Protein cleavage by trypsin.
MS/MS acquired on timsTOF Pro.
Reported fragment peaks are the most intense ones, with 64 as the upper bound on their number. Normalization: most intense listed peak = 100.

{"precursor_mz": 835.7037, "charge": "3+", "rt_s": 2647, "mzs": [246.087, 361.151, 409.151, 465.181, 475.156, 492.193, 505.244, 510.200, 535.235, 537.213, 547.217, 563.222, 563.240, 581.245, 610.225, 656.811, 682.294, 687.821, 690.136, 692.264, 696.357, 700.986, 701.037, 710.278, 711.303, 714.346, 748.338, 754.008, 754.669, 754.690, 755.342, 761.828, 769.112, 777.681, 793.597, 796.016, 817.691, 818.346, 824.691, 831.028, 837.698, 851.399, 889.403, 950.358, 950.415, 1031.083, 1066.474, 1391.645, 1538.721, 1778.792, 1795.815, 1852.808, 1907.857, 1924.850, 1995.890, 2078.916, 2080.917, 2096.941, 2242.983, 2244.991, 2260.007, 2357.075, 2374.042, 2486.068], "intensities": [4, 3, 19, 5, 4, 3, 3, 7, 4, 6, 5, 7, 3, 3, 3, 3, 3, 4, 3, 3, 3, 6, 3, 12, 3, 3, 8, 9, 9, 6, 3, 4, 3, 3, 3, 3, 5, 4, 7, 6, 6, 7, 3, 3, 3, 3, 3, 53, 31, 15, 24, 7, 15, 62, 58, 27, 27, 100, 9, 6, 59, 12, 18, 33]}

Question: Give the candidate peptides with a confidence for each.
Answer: MNYTAEQEFPDLSQHNNHMAK (secure)

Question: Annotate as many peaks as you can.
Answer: y18 2096.941, y16 1924.850, y19 2260.007, y17 1995.890, y12 1391.645, y13 1538.721, y18-H2O 2078.916, y15 1795.815, b3 409.151, y20 2374.042, y15-NH3 1778.792, y16-NH3 1907.857, b6 710.278, y19(3+) 754.008, y19-NH3 2242.983, b5-H2O 563.222, b4 510.200, y7 851.399, y12-NH3(2+) 687.821, b2 246.087, y6 714.346, b6-H2O 692.264, b5 581.245, b8-NH3 950.358, y15-H2O(2+) 889.403, y9 1066.474, b4-H2O 492.193